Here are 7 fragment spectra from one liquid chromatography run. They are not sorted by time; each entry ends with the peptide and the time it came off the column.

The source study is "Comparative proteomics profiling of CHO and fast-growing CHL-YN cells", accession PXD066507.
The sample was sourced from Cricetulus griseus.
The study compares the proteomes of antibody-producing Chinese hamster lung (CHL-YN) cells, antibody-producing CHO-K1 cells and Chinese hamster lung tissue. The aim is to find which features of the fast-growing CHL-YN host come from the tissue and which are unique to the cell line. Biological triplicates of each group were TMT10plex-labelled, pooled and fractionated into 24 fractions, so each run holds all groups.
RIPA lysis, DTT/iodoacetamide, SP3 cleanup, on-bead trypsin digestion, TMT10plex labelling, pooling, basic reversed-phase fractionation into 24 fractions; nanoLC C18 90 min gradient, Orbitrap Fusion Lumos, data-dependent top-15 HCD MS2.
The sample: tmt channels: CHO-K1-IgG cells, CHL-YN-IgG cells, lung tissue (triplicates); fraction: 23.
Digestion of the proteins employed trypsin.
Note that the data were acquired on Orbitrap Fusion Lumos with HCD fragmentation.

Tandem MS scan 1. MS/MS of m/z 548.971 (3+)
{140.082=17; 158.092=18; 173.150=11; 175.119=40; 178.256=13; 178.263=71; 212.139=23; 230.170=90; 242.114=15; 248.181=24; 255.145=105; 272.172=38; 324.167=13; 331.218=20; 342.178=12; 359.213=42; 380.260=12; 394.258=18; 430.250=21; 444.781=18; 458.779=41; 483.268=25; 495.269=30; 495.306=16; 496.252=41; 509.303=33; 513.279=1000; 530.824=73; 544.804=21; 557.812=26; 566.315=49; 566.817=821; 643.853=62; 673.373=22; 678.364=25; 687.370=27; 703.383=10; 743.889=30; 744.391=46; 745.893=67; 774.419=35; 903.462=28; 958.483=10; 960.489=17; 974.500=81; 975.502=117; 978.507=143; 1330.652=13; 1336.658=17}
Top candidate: [+229.1629]-EAK[+229.1629]ETDPGSPR
Match probability: 99%
Also possible: -
Fragment ions:
158.09,y1-NH3+
175.12,y1+
230.17,tag ion
242.11,internal-PGS
255.15,y2-NH3+
272.17,y2+
331.22,a1+
342.18,y3-NH3+
359.21,b1+
394.26,b3++
430.25,b2+
458.78,b4++
495.27,y5-H2O+
496.25,y5-NH3+
509.30,b5++
513.28,y5+
557.81,b6-H2O++
566.82,b6++
643.85,b8++
678.36,b9-H2O++
687.37,b9++
703.38,internal-K[+229.1629]ETD
Eluted at 22.7 min

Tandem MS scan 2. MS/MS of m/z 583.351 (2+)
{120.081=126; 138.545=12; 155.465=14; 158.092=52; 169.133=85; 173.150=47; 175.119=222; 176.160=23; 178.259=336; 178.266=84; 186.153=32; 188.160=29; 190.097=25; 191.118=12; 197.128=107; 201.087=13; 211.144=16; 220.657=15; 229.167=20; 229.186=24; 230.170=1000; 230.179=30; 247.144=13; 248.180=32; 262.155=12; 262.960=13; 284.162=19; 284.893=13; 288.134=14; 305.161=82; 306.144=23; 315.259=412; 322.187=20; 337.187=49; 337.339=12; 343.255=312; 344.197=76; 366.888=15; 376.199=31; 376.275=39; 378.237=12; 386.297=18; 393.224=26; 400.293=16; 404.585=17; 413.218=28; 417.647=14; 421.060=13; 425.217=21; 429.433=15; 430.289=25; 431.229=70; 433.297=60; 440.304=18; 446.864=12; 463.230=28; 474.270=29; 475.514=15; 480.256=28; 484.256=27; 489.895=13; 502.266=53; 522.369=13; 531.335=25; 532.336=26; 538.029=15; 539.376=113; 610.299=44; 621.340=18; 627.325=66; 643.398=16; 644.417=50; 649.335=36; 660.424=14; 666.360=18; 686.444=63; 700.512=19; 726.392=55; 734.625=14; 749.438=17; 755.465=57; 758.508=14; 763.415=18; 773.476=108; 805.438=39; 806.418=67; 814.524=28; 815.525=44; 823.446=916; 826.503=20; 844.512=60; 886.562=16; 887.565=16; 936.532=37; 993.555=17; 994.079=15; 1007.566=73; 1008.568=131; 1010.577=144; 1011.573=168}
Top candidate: [+229.1629]-IPVFSAFR
Match probability: 99%
Also possible: -
Fragment ions:
120.08,imm. F
158.09,y1-NH3+
169.13,internal-PV-CO
175.12,y1+
197.13,internal-PV
230.17,tag ion
247.14,internal-VF
288.13,internal-FSA-H2O
305.16,y2-NH3+
306.14,internal-FSA
315.26,a1+
322.19,y2+
343.26,b1+
344.20,internal-PVF
376.20,y3-NH3+
393.22,y3+
431.23,internal-PVFS
440.30,b2+
463.23,y4-NH3+
480.26,y4+
502.27,internal-PVFSA
539.38,b3+
610.30,y5-NH3+
627.33,y5+
649.34,internal-PVFSAF
686.44,b4+
726.39,y6+
755.47,b5-H2O+
773.48,b5+
805.44,y7-H2O+
806.42,y7-NH3+
823.45,y7+
826.50,b6-H2O+
844.51,b6+
Eluted at 69.4 min

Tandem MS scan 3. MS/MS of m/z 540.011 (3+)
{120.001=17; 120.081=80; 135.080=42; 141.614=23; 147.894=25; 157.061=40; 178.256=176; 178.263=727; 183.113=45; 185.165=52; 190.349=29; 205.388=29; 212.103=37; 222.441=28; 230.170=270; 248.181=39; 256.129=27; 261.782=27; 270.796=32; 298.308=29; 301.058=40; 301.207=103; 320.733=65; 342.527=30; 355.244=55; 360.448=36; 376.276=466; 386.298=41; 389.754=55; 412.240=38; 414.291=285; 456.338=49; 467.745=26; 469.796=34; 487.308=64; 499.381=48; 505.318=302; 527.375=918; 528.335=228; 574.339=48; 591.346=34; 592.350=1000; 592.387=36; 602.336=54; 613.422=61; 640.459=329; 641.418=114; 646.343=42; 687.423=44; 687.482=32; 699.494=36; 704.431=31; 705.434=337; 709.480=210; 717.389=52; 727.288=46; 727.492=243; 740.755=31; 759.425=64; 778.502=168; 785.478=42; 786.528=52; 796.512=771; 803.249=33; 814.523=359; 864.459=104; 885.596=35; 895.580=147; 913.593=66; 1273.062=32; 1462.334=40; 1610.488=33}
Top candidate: [+229.1629]-ALLLSSVLSEK[+229.1629]
Match probability: 99%
Also possible: -
Fragment ions:
230.17,tag ion
301.21,b1+
376.28,y1+
386.30,a2+
414.29,b2+
487.31,y2-H2O+
499.38,a3+
505.32,y2+
527.38,b3+
574.34,y3-H2O+
592.35,y3+
640.46,b4+
687.42,y4-H2O+
699.49,a5+
705.43,y4+
709.48,b5-H2O+
727.49,b5+
786.53,a6+
796.51,b6-H2O+
814.52,b6+
885.60,a7+
895.58,b7-H2O+
913.59,b7+
Eluted at 72.4 min

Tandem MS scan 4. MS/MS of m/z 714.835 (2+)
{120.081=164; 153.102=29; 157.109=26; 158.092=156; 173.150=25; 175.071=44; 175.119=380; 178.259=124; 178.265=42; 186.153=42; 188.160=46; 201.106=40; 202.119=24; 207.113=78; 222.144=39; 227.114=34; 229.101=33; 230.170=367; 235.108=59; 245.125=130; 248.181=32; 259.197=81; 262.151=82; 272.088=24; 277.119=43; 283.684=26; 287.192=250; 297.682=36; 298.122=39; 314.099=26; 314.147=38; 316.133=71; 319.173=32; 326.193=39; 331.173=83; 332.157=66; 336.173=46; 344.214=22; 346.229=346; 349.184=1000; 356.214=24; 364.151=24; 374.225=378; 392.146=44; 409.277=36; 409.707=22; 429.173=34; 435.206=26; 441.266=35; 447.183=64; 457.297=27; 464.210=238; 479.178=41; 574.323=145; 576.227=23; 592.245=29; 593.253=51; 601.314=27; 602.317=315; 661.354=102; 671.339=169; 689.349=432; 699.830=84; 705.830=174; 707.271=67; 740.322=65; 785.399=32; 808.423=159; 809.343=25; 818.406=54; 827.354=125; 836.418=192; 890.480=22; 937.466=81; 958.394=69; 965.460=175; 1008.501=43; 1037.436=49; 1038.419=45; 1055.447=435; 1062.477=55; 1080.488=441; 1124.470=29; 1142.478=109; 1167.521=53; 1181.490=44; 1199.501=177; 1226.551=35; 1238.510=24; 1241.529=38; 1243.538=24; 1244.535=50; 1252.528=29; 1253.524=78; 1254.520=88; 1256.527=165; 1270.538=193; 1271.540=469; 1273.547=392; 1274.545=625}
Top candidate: [+229.1629]-GSPMSFEDSSR
Match probability: 99%
Also possible: -
Fragment ions:
120.08,imm. F
157.11,y1-H2O+
158.09,y1-NH3+
175.07,internal-SS
175.12,y1+
201.11,internal-PM-CO
207.11,internal-SF-CO
229.10,internal-PM
230.17,tag ion
235.11,internal-SF
245.13,y2-NH3+
259.20,a1+
262.15,y2+
277.12,internal-FE
287.19,b1+
298.12,internal-SPM-H2O
316.13,internal-SPM
331.17,y3-H2O+
332.16,y3-NH3+
346.23,a2+
349.18,y3+
356.21,b2-H2O+
364.15,internal-SFE
374.23,b2+
392.15,internal-FED
447.18,y4-NH3+
464.21,y4+
479.18,internal-SFED
574.32,a4+
576.23,y5-NH3+
592.25,internal-PMSFE
593.25,y5+
602.32,b4+
661.35,a5+
671.34,b5-H2O+
689.35,b5+
705.83,p-H2O++
707.27,internal-PMSFED
740.32,y6+
808.42,a6+
809.34,y7-H2O+
818.41,b6-H2O+
827.35,y7+
836.42,b6+
937.47,a7+
958.39,y8+
965.46,b7+
1037.44,y9-H2O+
1038.42,y9-NH3+
1055.45,y9+
1062.48,b8-H2O+
1080.49,b8+
1124.47,y10-H2O+
1142.48,y10+
1167.52,b9+
Eluted at 43.9 min

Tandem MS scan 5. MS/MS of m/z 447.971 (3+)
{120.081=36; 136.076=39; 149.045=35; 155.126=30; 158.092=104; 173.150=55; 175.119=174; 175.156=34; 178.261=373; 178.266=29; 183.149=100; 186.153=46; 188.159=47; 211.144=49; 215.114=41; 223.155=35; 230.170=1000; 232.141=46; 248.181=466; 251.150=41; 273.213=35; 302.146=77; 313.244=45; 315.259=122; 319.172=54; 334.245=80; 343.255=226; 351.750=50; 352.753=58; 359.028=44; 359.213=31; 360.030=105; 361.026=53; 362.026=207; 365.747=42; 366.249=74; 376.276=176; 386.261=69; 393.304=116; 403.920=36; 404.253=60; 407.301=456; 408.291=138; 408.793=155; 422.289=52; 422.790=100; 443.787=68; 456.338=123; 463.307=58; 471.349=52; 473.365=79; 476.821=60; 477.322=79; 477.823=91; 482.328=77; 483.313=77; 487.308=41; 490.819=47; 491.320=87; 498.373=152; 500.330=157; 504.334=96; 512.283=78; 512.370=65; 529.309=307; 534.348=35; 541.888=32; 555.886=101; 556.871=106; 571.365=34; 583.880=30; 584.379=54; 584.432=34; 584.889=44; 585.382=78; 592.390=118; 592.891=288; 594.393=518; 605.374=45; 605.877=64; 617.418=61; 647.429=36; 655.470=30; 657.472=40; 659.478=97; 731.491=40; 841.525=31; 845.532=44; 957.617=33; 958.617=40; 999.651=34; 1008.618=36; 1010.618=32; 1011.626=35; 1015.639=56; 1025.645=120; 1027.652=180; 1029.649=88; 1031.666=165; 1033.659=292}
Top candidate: [+229.1629]-LLK[+229.1629]PISGR
Match probability: 98%
Also possible: -
Fragment ions:
158.09,y1-NH3+
175.12,y1+
215.11,y2-NH3+
230.17,tag ion
232.14,y2+
302.15,y3-NH3+
315.26,a1+
319.17,y3+
343.26,b1+
407.30,b3++
443.79,y6++
456.34,b2+
491.32,y7-H2O++
500.33,y7++
512.28,y5-NH3+
512.37,b5++
529.31,y5+
555.89,b6++
999.65,y7+
Eluted at 48.3 min

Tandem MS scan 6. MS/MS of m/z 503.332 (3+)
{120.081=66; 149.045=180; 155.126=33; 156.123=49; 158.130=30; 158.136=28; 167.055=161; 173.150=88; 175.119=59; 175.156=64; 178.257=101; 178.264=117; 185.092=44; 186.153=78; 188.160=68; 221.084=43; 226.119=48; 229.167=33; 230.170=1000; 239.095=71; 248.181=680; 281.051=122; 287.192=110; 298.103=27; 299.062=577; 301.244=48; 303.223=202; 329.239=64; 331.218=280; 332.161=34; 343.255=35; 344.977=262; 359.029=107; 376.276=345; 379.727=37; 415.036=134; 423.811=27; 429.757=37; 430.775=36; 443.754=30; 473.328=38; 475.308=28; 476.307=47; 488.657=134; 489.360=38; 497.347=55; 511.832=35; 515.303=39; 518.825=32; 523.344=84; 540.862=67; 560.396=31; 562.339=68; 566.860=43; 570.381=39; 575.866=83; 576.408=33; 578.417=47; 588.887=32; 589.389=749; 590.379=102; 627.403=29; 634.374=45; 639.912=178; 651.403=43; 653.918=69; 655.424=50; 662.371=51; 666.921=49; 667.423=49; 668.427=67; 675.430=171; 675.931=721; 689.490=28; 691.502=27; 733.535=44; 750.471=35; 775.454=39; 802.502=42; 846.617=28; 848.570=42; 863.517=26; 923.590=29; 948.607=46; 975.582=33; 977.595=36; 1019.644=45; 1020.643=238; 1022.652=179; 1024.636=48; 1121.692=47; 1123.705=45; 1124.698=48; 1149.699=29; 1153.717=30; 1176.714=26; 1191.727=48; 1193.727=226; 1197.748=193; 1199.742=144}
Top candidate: [+229.1629]-TPSFLK[+229.1629]K[+229.1629]
Match probability: 99%
Also possible: -
Fragment ions:
120.08,imm. F
230.17,tag ion
303.22,a1+
331.22,b1+
376.28,y1+
423.81,y3++
497.35,y4++
515.30,b3+
540.86,y5++
566.86,b6++
589.39,y6++
634.37,a4+
662.37,b4+
733.54,y2+
775.45,b5+
846.62,y3+
Eluted at 51.0 min

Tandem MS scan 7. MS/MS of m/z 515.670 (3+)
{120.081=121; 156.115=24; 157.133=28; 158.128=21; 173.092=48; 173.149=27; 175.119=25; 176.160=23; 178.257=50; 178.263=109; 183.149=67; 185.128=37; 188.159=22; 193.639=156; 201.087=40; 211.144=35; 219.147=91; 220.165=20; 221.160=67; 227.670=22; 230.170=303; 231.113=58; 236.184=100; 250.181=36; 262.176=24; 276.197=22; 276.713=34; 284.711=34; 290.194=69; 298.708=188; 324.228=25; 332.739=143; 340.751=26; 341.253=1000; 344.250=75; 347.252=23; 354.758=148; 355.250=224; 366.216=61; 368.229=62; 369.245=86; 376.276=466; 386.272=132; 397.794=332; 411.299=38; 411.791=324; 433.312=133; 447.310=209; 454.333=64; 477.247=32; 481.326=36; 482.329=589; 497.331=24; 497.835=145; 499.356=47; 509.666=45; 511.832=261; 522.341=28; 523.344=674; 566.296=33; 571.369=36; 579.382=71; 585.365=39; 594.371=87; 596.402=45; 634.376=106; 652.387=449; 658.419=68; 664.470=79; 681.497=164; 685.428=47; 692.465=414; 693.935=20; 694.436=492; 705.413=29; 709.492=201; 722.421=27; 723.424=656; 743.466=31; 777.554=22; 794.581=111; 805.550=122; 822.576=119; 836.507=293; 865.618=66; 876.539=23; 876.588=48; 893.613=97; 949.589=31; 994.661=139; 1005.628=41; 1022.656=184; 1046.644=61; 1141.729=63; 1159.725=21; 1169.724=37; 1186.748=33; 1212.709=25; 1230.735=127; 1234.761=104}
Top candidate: [+229.1629]-RLPILAEFK[+229.1629]
Match probability: 99%
Also possible: -
Fragment ions:
120.08,imm. F
157.13,internal-LA-CO
173.09,internal-AE-CO
183.15,internal-LP-CO
185.13,internal-LA
193.64,b1++
201.09,internal-AE
211.14,internal-LP
230.17,tag ion
250.18,b2++
262.18,y2++
290.19,b3-NH3++
298.71,b3++
324.23,internal-LPI
355.25,b4++
376.28,y1+
386.27,b1+
411.79,b5++
447.31,b6++
482.33,b2-NH3+
499.36,b2+
509.67,p-H2O+++
511.83,b7++
523.34,y2+
571.37,y8-H2O++
579.38,b3-NH3+
585.37,b8++
596.40,b3+
634.38,y3-H2O+
652.39,y3+
681.50,a4+
692.47,b4-NH3+
705.41,y4-H2O+
709.49,b4+
723.42,y4+
794.58,a5+
805.55,b5-NH3+
822.58,b5+
836.51,y5+
865.62,a6+
876.59,b6-NH3+
893.61,b6+
949.59,y6+
994.66,a7+
1005.63,b7-NH3+
1022.66,b7+
1046.64,y7+
1141.73,a8+
1159.73,y8+
1169.72,b8+
Eluted at 65.7 min